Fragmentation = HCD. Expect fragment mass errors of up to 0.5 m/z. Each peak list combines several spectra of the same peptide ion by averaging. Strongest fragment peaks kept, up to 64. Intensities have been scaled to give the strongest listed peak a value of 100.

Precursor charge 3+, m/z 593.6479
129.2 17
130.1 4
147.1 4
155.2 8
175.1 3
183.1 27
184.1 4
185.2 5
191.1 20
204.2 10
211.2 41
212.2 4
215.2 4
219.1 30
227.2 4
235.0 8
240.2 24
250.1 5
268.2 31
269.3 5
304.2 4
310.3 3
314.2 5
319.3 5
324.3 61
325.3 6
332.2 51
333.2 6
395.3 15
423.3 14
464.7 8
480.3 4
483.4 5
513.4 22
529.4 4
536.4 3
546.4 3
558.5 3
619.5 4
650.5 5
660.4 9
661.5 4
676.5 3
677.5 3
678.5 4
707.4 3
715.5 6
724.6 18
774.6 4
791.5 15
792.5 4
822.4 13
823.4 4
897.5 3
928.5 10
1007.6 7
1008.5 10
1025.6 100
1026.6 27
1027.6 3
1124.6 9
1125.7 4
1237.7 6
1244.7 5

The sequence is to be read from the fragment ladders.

The 3+ precursor at m/z 593.6479 corresponds to a neutral mass of 1777.922 Da.

y ladder (C-terminus first), start = water + proton (19.018):
y1 147.1: +128.1 = K/Q
y2 204.2: +57.1 = G
y3 319.3: +115.1 = D
y5 546.4: +227.1 = possibly A + R, or K/Q + V, or L/I + N (order not shown)
y6 660.4: +114.0 = N
y7 791.5: +131.1 = M
y8 928.5: +137.0 = H
y9 1025.6: +97.1 = P
y10 1124.6: +99.0 = V
y11 1237.7: +113.1 = L/I
Between the last y ion and the whole peptide (MH+): 541.2 = residues not identified by this step

Stepping through the b ions from the N-terminus, beginning from a proton (1.007):
b2 219.1: +218.1 = possibly A + F, or A + M(+15.99), or C + D, or M + S (order not shown)
b3 332.2: +113.1 = L/I

Given the precursor mass, the b ion at 332.2 and the y ion at 1237.7 break bonds that are 210.0 apart: possibly L/I + P (order not shown)

The steps fix <gap 218.1>L<gap 210.0>LVPHMN<gap 227.1>DG(K/Q), where a mass stands for residues that they leave open. L = Leu or Ile.

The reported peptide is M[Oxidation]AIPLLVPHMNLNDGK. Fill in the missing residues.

- M[Oxidation]A: calculated 218.073, observed 218.1
- PL: calculated 210.137, observed 210.0
- LN: calculated 227.127, observed 227.1
Its calculated mass is 1777.922 Da, and the precursor gives 1777.922.

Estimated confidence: 0.99
Marked peaks: 147.1 y1 | 204.2 y2 | 319.3 y3 | 546.4 y5 | 660.4 y6 | 791.5 y7 | 928.5 y8 | 464.7 y8^2 | 1025.6 y9 | 513.4 y9^2 | 1124.6 y10 | 1237.7 y11 | 619.5 y11^2 | 724.6 y13^2 | 219.1 b2 | 332.2 b3 | 129.2 y1-H2O | 529.4 y5-NH3 | 1007.6 y9-H2O | 1008.5 y9-NH3 | 715.5 y13-H2O^2 | 314.2 b3-H2O | 191.1 a2 | 304.2 a3 | 661.5 y6 M+1 | 792.5 y7 M+1 | 1026.6 y9 M+1 | 1125.7 y10 M+1